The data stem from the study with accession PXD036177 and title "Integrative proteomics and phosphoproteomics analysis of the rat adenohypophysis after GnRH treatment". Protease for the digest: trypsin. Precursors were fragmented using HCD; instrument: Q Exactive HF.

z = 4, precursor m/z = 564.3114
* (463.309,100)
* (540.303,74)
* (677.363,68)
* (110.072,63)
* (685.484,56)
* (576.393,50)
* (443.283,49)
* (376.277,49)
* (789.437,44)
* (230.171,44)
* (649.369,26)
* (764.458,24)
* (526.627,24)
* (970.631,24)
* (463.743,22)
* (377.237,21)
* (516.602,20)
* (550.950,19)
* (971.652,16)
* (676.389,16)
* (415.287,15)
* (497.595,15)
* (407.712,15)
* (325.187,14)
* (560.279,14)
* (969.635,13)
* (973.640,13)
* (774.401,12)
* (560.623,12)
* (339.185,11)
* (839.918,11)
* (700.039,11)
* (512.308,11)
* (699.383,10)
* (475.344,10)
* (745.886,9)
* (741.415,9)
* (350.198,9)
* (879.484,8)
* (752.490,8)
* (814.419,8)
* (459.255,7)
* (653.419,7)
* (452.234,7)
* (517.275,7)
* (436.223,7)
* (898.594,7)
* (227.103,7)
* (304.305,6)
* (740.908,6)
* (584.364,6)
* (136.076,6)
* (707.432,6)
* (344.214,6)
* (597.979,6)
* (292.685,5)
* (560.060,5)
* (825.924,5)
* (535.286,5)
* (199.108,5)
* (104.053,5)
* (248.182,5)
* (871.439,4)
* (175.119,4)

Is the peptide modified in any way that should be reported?
Yes, as follows: a TMT 6/10/11-plex tag on the N-terminus, a TMT 6/10/11-plex tag on K6 and a TMT 6/10/11-plex tag on K13.

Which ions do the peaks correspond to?
376.277 is y1 +K[TMT6plex], 463.309 is y2 +S, 576.393 is y3 +L, 707.432 is y4 +M, 764.458 is y5 +G, 879.484 is y6 +D, 676.389 is y8^2 +K[TMT6plex]D, 740.908 is y9^2 +E, 789.437 is y10^2 +P, 526.627 is y10^3, 377.237 is b1 +[TMT6plex]-F, 540.303 is b2 +Y, 677.363 is b3 +H, 339.185 is b3^2, 452.234 is b5^2 +PE, 459.255 is b7^3 +K[TMT6plex]D, 745.886 is b8^2 +D, 497.595 is b8^3, 516.602 is b9^3 +G, 839.918 is b10^2 +M, 560.279 is b10^3, 597.979 is b11^3 +L, 512.308 is a2, 649.369 is a3, 560.060 is precursor-NH3^4, 199.108 is int. PE-CO, 227.103 is int. PE, 584.364 is int. PEK[TMT6plex], 814.419 is int. PEK[TMT6plex]DD, 871.439 is int. PEK[TMT6plex]DDG, 104.053 is immonium M, 110.072 is immonium H, 136.076 is immonium Y, 230.171 is whole tag, 741.415 is y9^2 iso1

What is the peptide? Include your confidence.
[TMT6plex]-FYHPEK[TMT6plex]DDGMLSK[TMT6plex] (near certain, 98%)
Apparently also in the isolation window: [TMT6plex]-GGVPLVK[TMT6plex]/2 at m/z 564.38, with 344.214 is b2, 443.283 is b3, 475.344 is y2, 653.419 is b5, 685.484 is y4, 752.490 is b6